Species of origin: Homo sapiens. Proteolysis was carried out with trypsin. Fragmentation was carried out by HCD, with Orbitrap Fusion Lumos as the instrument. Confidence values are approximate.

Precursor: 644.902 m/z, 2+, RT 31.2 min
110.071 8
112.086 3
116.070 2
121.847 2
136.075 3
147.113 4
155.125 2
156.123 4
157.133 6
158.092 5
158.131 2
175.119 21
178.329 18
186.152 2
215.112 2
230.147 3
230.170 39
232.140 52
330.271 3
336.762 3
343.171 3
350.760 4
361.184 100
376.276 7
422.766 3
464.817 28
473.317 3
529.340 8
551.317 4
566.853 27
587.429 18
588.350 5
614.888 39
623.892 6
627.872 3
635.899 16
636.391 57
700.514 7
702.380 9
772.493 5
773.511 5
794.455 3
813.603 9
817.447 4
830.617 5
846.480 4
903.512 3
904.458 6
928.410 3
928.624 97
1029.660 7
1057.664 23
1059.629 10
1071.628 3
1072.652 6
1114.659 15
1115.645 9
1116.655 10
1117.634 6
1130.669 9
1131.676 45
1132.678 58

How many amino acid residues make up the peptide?
It contains 7 residues.

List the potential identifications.
(+229.16)-K(+229.16)LLDEGR (secure, 99%)

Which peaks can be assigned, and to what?
112.086 [immonium R-NH3] | 158.092 [y1-NH3] | 175.119 [y1] | 215.112 [y2-NH3] | 230.170 [tag ion] | 232.140 [y2] | 343.171 [y3-H2O] | 361.184 [y3] | 464.817 [b4++] | 529.340 [b5++] | 587.429 [b1] | 635.899 [prec-H2O++] | 636.391 [prec-NH3++] | 700.514 [b2] | 702.380 [y6] | 813.603 [b3] | 928.624 [b4] | 1057.664 [b5]

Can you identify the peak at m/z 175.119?
m/z 175.119, ion y1, the last residue (R), charge 1+.